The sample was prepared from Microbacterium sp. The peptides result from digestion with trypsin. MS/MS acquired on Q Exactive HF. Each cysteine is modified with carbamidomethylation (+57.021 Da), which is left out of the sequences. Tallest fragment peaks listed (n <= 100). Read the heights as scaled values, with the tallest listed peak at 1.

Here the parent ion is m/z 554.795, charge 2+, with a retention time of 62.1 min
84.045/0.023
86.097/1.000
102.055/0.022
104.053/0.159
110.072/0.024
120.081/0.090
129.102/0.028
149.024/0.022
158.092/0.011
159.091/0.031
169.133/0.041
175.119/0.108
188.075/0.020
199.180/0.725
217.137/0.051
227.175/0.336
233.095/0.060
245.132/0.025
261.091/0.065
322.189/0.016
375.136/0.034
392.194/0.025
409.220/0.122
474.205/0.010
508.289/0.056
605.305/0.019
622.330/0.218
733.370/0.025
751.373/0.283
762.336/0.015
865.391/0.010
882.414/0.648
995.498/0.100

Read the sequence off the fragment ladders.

The precursor has m/z 554.795 and charge 2+, which gives a neutral mass of 1107.575 Da.

Start at 19.018 (water plus a proton) and follow the y series from the C-terminus:
y1 175.119: +156.101 = R
y2 322.189: +147.070 = F
y3 409.220: +87.031 = S
y4 508.289: +99.069 = V
y5 622.330: +114.041 = N
y6 751.373: +129.043 = E
y7 882.414: +131.041 = M
y8 995.498: +113.084 = L/I
MH+ exceeds the last y ion by 113.08, corresponding to L/I

The peptide that matches is LLMENVSFR, with a calculated mass of 1107.575 Da. These steps cannot tell L from I.

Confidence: 99%
Assigned peaks:
84.045,Imm-E-H2O
86.097,Imm-L/I
102.055,Imm-E
104.053,Imm-M
120.081,Imm-F
158.092,y1-NH3
175.119,y1
199.180,a2
217.137,internal LM-CO
227.175,b2
233.095,internal ME-CO
245.132,internal LM
261.091,internal ME
322.189,y2
375.136,internal MEN
392.194,y3-NH3
409.220,y3
474.205,internal MENV
508.289,y4
605.305,y5-NH3
622.330,y5
733.370,y6-H2O
751.373,y6
865.391,y7-NH3
882.414,y7
995.498,y8